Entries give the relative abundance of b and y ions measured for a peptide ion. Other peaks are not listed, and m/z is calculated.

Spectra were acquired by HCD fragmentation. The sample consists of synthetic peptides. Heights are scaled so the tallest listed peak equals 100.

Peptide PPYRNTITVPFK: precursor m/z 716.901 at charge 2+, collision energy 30
1335.742 [2%] (y11)
1286.689 [7%] (b11)
1042.568 [78%] (b9)
943.500 [12%] (b8)
842.452 [5%] (b7)
729.368 [1%] (b6)
668.375 [10%] (y11(2+))
643.848 [2%] (b11(2+))
591.350 [3%] (y5)
570.314 [11%] (b10(2+))
521.788 [14%] (b9(2+))
490.302 [5%] (y4)
472.253 [13%] (b8(2+))
421.730 [2%] (b7(2+))
391.234 [100%] (y3)
294.181 [12%] (y2)
147.113 [19%] (y1)

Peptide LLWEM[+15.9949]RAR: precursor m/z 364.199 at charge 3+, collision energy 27
678.335 [1%] (y5)
549.293 [1%] (y4)
489.253 [48%] (y7(2+))
432.711 [100%] (y6(2+))
402.257 [1%] (y3)
339.671 [7%] (y5(2+))
275.150 [12%] (y4(2+))
246.156 [2%] (y2)
227.175 [7%] (b2)
201.632 [1%] (y3(2+))
175.119 [5%] (y1)

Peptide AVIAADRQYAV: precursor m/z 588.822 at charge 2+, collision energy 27
1105.600 [1%] (y10)
1059.558 [16%] (b10)
1006.532 [52%] (y9)
988.521 [34%] (b9)
893.448 [100%] (y8)
825.458 [34%] (b8)
822.410 [69%] (y7)
751.373 [27%] (y6)
697.399 [6%] (b7)
636.346 [9%] (y5)
541.298 [1%] (b6)
530.283 [5%] (b10(2+))
503.769 [28%] (y9(2+))
494.764 [22%] (b9(2+))
480.245 [1%] (y4)
447.227 [2%] (y8(2+))
426.271 [6%] (b5)
413.233 [15%] (b8(2+))
411.709 [1%] (y7(2+))
355.234 [26%] (b4)
352.187 [5%] (y3)
349.203 [1%] (b7(2+))
284.197 [69%] (b3)
189.123 [47%] (y2)
171.113 [94%] (b2)
118.086 [22%] (y1)

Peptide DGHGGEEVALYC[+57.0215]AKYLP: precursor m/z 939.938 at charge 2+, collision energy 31
1359.563 [16%] (b13)
1288.526 [9%] (b12)
1128.496 [34%] (b11)
965.432 [56%] (b10)
882.406 [48%] (b16(2+))
852.348 [55%] (b9)
825.865 [100%] (b15(2+))
781.311 [52%] (b8)
682.243 [30%] (b7)
564.751 [12%] (b11(2+))
553.200 [22%] (b6)
424.158 [9%] (b5)
367.136 [13%] (b4)
310.115 [32%] (b3)
229.155 [10%] (y2)
116.071 [11%] (y1)

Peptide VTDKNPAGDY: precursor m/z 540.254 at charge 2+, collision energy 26
980.432 [59%] (y9)
898.427 [49%] (b9)
879.384 [100%] (y8)
783.400 [24%] (b8)
764.357 [13%] (y7)
726.378 [43%] (b7)
655.341 [3%] (b6)
636.262 [10%] (y6)
558.288 [34%] (b5)
522.219 [40%] (y5)
490.720 [12%] (y9(2+))
449.717 [24%] (b9(2+))
444.245 [12%] (b4)
425.167 [3%] (y4)
392.203 [2%] (b8(2+))
363.693 [5%] (b7(2+))
354.130 [18%] (y3)
328.174 [8%] (b6(2+))
316.150 [3%] (b3)
297.108 [34%] (y2)
201.123 [50%] (b2)
182.081 [81%] (y1)

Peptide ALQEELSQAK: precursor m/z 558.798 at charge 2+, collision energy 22
970.484 [4%] (b9)
932.468 [43%] (y8)
899.447 [3%] (b8)
804.410 [60%] (y7)
771.388 [3%] (b7)
684.356 [10%] (b6)
675.367 [24%] (y6)
571.272 [10%] (b5)
546.325 [19%] (y5)
523.280 [14%] (y9(2+))
466.738 [100%] (y8(2+))
442.230 [10%] (b4)
433.241 [32%] (y4)
346.208 [7%] (y3)
338.187 [1%] (y6(2+))
313.187 [24%] (b3)
218.150 [9%] (y2)
185.128 [32%] (b2)
147.113 [5%] (y1)

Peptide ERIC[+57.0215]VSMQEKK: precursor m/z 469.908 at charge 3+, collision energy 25
1133.508 [7%] (b9)
1004.465 [7%] (b8)
876.407 [18%] (b7)
849.450 [6%] (y7)
750.381 [100%] (y6)
745.366 [46%] (b6)
663.349 [60%] (y5)
658.334 [51%] (b5)
639.836 [3%] (y10(2+))
631.305 [3%] (b10(2+))
567.258 [46%] (b9(2+))
561.786 [6%] (y9(2+))
559.266 [78%] (b4)
532.309 [46%] (y4)
505.244 [4%] (y8(2+))
502.736 [5%] (b8(2+))
425.229 [3%] (y7(2+))
404.250 [16%] (y3)
399.235 [8%] (b3)
375.694 [35%] (y6(2+))
373.187 [32%] (b6(2+))
332.178 [18%] (y5(2+))
329.671 [9%] (b5(2+))
286.151 [3%] (b2)
280.136 [37%] (b4(2+))
275.208 [46%] (y2)
147.113 [28%] (y1)
138.108 [3%] (y2(2+))

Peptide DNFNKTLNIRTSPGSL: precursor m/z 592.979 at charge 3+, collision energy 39
1158.648 [5%] (y11)
1057.600 [4%] (y10)
944.516 [6%] (y9)
830.473 [4%] (y8)
779.902 [4%] (b14(2+))
720.331 [9%] (b6)
717.389 [5%] (y7)
702.865 [10%] (b12(2+))
659.349 [2%] (b11(2+))
608.825 [2%] (b10(2+))
491.188 [4%] (b4)
377.146 [16%] (b3)
373.208 [9%] (y4)
230.077 [93%] (b2)
219.134 [36%] (y2)
132.102 [100%] (y1)

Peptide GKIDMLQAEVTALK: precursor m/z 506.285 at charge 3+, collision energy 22
986.498 [6%] (b9)
859.488 [27%] (y8)
857.455 [9%] (b8)
786.418 [26%] (b7)
731.430 [100%] (y7)
666.366 [3%] (y12(2+))
660.393 [45%] (y6)
658.359 [52%] (b6)
629.329 [6%] (b12(2+))
545.275 [49%] (b5)
531.350 [39%] (y5)
493.752 [6%] (b9(2+))
486.790 [2%] (y9(2+))
432.282 [27%] (y4)
430.248 [17%] (y8(2+))
429.231 [8%] (b8(2+))
414.235 [6%] (b4)
393.713 [30%] (b7(2+))
366.219 [10%] (y7(2+))
331.234 [8%] (y3)
330.700 [1%] (y6(2+))
329.683 [13%] (b6(2+))
299.208 [2%] (b3)
273.141 [2%] (b5(2+))
266.179 [2%] (y5(2+))
260.197 [2%] (y2)
186.124 [11%] (b2)
147.113 [5%] (y1)

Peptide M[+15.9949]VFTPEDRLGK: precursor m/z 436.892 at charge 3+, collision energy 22
915.489 [1%] (y8)
814.442 [22%] (y7)
721.323 [1%] (b6)
717.389 [2%] (y6)
581.317 [16%] (y10(2+))
531.783 [100%] (y9(2+))
495.227 [3%] (b4)
473.319 [2%] (y4)
458.248 [39%] (y8(2+))
407.725 [98%] (y7(2+))
394.180 [7%] (b3)
359.198 [1%] (y6(2+))
317.218 [1%] (y3)
294.677 [18%] (y5(2+))
247.111 [18%] (b2)
237.163 [3%] (y4(2+))
204.134 [2%] (y2)
159.113 [1%] (y3(2+))
147.113 [3%] (y1)

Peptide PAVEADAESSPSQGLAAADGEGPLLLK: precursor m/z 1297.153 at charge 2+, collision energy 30
1939.997 [7%] (y20)
1810.954 [26%] (y19)
1723.922 [24%] (y18)
1636.891 [96%] (y17)
1581.739 [6%] (b17)
1539.838 [7%] (y16)
1510.702 [11%] (b16)
1452.806 [11%] (y15)
1439.665 [7%] (b15)
1324.747 [48%] (y14)
1267.726 [10%] (y13)
1154.642 [43%] (y12)
1141.501 [7%] (b12)
1083.604 [47%] (y11)
1054.469 [7%] (b11)
1012.567 [50%] (y10)
957.416 [26%] (b10)
941.530 [33%] (y9)
870.384 [31%] (b9)
826.503 [100%] (y8)
818.949 [9%] (y17(2+))
783.352 [61%] (b8)
769.482 [8%] (y7)
654.309 [39%] (b7)
640.439 [60%] (y6)
583.418 [21%] (y5)
583.272 [75%] (b6)
468.245 [47%] (b5)
397.208 [63%] (b4)
373.281 [20%] (y3)
268.166 [48%] (b3)
260.197 [17%] (y2)
169.097 [49%] (b2)
147.113 [9%] (y1)

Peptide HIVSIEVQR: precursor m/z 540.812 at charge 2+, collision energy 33
943.557 [23%] (y8)
906.504 [1%] (b8)
830.473 [100%] (y7)
778.446 [1%] (b7)
731.405 [26%] (y6)
679.377 [2%] (b6)
644.373 [4%] (y5)
531.289 [4%] (y4)
437.251 [1%] (b4)
402.246 [4%] (y3)
350.219 [6%] (b3)
303.178 [1%] (y2)
251.150 [35%] (b2)
175.119 [7%] (y1)

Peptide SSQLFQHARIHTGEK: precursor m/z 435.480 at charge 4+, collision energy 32
1048.565 [6%] (y9)
911.506 [6%] (y8)
840.469 [2%] (y7)
828.400 [2%] (b7)
782.921 [2%] (y13(2+))
718.891 [43%] (y12(2+))
684.367 [5%] (y6)
662.349 [100%] (y11(2+))
653.344 [14%] (b11(2+))
588.815 [45%] (y10(2+))
571.283 [15%] (y5)
551.294 [5%] (y14(3+))
528.273 [2%] (b9(2+))
524.786 [75%] (y9(2+))
479.597 [21%] (y12(3+))
456.257 [29%] (y8(2+))
441.902 [25%] (y11(3+))
435.899 [8%] (b11(3+))
434.225 [26%] (y4)
420.738 [7%] (y7(2+))
416.214 [6%] (b4)
392.879 [2%] (y10(3+))
350.193 [6%] (y9(3+))
333.177 [14%] (y3)
303.130 [3%] (b3)
276.155 [3%] (y2)
175.071 [25%] (b2)
147.113 [36%] (y1)

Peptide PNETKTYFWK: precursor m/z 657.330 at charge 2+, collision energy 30
1216.600 [56%] (y9)
1167.547 [29%] (b9)
1102.557 [73%] (y8)
981.468 [43%] (b8)
973.514 [87%] (y7)
872.466 [41%] (y6)
834.399 [14%] (b7)
744.372 [58%] (y5)
671.336 [4%] (b6)
643.324 [31%] (y4)
608.803 [89%] (y9(2+))
584.277 [10%] (b9(2+))
570.288 [54%] (b5)
551.782 [6%] (y8(2+))
487.261 [6%] (y7(2+))
480.261 [34%] (y3)
442.193 [22%] (b4)
341.146 [63%] (b3)
333.192 [83%] (y2)
212.103 [100%] (b2)
147.113 [81%] (y1)